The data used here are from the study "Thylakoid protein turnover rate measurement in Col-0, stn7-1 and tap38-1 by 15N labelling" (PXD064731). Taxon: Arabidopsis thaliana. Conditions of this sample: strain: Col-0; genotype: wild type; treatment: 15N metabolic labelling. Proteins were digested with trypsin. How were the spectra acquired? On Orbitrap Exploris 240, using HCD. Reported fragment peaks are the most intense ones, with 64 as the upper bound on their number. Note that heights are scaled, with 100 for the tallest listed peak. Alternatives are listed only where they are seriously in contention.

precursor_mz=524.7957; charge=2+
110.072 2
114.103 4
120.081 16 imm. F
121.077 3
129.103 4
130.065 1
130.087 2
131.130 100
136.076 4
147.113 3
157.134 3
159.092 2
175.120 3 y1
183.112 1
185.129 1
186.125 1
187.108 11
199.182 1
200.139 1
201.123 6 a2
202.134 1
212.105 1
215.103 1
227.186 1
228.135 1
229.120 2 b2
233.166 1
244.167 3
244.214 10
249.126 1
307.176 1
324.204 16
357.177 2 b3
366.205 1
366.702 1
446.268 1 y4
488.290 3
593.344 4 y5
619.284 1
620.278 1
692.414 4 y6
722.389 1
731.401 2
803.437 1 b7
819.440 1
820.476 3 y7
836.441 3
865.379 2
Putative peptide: DLQVFTVAR (0.99)
Monoisotopic mass: 1047.5713 Da | Share of listed intensity explained: 18% | Bond coverage: 6 of 8 | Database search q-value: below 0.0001